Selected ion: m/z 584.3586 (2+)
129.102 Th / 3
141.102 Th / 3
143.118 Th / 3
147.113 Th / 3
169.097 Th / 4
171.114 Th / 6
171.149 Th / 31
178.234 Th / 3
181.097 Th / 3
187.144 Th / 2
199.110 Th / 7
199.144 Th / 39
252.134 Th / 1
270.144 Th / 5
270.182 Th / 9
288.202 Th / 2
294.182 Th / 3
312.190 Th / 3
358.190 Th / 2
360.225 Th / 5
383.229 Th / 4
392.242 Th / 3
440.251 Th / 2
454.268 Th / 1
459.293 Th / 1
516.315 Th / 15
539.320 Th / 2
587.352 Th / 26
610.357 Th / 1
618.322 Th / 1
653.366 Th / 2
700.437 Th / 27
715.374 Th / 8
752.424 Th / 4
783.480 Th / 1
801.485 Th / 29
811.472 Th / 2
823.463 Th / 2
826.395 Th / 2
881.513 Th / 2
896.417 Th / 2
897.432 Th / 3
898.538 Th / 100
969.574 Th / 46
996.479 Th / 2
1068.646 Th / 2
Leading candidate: VVAPTLAGVNVK
P(correct): 0.99
Mods: none
Chemical formula: C53H94N14O15
Theoretical neutral mass: 1166.7023 Da
Error: +0.3 ppm
Matched intensity: 89%
Bonds covered: 10 of 11
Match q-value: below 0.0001
Precursor neutral mass: 1166.703 Da
Stretches of unproven order: N10-V11
Peaks accounted for: 147.113 -> y1, 360.225 -> y3, 459.293 -> y4, 516.315 -> y5, 587.352 -> y6, 294.182 -> y6 2+, 700.437 -> y7, 801.485 -> y8, 898.538 -> y9, 969.574 -> y10, 1068.646 -> y11, 199.144 -> b2, 270.182 -> b3, 129.102 -> y1-H2O, 783.480 -> y8-H2O, 392.242 -> y8-H2O 2+, 881.513 -> y9-NH3, 171.149 -> a2, 141.102 -> int AP-CO, 143.118 -> int VA-CO, 169.097 -> int AP, 171.114 -> int VA, 252.134 -> int APT-H2O, 270.144 -> int APT, 312.190 -> int PTL, 383.229 -> int APTL, 440.251 -> int PTLAG, 539.320 -> int PTLAGV

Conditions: The study covers Spodoptera frugiperda and Trichoplusia ni. Conditions of this sample: strain: High Five; material: cells; extract: tryptic peptides, high pH reversed-phase prefractionated; method: MaxQuant Andromeda peak list, HCD FTMS. Proteolysis was carried out with trypsin. Note that fragments of known charge are reported as if singly charged.